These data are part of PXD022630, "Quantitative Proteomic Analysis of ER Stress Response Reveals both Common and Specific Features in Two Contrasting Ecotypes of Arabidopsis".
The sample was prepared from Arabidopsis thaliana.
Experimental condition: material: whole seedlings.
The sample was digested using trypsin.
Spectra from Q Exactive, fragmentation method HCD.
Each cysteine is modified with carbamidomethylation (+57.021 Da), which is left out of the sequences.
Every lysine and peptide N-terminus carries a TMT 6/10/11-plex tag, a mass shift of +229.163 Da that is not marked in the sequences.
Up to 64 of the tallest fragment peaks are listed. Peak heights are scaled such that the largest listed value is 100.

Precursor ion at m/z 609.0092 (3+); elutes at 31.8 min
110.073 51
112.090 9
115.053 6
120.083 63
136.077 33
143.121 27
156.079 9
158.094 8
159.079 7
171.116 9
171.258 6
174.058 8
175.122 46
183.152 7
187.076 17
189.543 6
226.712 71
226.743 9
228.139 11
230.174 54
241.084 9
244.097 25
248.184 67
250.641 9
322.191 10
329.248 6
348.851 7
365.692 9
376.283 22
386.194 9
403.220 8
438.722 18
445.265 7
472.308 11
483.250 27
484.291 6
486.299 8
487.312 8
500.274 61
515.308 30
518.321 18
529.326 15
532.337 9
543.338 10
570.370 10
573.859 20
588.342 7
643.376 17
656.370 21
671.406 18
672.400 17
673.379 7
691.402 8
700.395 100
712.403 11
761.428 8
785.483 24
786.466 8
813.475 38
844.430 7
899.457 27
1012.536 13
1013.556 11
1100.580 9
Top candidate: GLDQGILGGEGVPPMR (firm, 99%)
Modifications: only the fixed ones | Error: +15.9 ppm | Bond coverage: 9 of 15 | Species: Arabidopsis thaliana | Precursor neutral mass: 1824.006 Da | Order not fixed by the main ion series: G1-D3, G8-E10, G11-V12, P14-M15
Fragment assignments:
110.073 51 none
112.090 9 imm R-NH3
115.053 6 none
120.083 63 none
136.077 33 none
143.121 27 none
156.079 9 none
158.094 8 y(1)-NH3
159.079 7 none
171.116 9 none
171.258 6 none
174.058 8 none
175.122 46 y(1)
183.152 7 none
187.076 17 none
189.543 6 none
226.712 71 none
226.743 9 none
228.139 11 internal LGG
230.174 54 whole tag
241.084 9 none
244.097 25 internal GGE
248.184 67 none
250.641 9 y(4)++
322.191 10 none
329.248 6 none
348.851 7 none
365.692 9 none
376.283 22 none
386.194 9 y(3)-NH3
403.220 8 y(3)
438.722 18 none
445.265 7 none
472.308 11 none
483.250 27 y(4)-NH3
484.291 6 none
486.299 8 none
487.312 8 a(3)
500.274 61 y(4)
515.308 30 b(3)
518.321 18 none
529.326 15 none
532.337 9 none
543.338 10 none
570.370 10 none
573.859 20 none
588.342 7 none
643.376 17 b(4)
656.370 21 y(6)
671.406 18 none
672.400 17 a(5)
673.379 7 none
691.402 8 none
700.395 100 b(5)
712.403 11 none
761.428 8 none
785.483 24 a(6)
786.466 8 none
813.475 38 b(6)
844.430 7 none
899.457 27 y(9)
1012.536 13 y(10)
1013.556 11 y(10) M+1
1100.580 9 none